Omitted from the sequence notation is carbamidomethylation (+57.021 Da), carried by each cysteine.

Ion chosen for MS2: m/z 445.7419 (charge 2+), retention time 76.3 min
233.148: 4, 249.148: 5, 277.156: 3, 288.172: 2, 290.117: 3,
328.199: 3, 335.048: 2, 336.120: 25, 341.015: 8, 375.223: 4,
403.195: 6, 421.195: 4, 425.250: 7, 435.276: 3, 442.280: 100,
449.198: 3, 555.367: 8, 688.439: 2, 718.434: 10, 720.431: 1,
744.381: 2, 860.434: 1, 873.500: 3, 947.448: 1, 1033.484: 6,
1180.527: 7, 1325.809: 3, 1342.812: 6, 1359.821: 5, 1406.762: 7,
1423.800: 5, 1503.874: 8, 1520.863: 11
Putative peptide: GDYIPGLR
Reliability: 90%
Next best: none in contention
Modifications: none
Elemental formula: C40H63N11O12
Calculated monoisotopic mass: 889.4658 Da
Precursor error: +3.9 ppm
Matched intensity: 59%
Backbone bonds with an ion: 3 of 7
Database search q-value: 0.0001
Precursor neutral mass: 889.469 Da
Order not fixed by the main ion series: G1-D2, P5-R8
Fragment annotation:
* 277.156 = int(YI)
* 328.199 = y(3)-NH3
* 336.120 = b(3)
* 425.250 = y(4)-NH3
* 442.280 = y(4)
* 449.198 = b(4)
* 555.367 = y(5)
* 718.434 = y(6)

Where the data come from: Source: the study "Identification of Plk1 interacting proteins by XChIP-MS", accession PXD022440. Species of origin: Xenopus laevis. The sample: material: chromatin immunoprecipitate from sperm nuclei replicated in egg extract; extract: formaldehyde cross-linked chromatin immunoprecipitation, in-gel tryptic digest. Enzymatic digestion was performed using trypsin. Data acquired on TripleTOF 4600.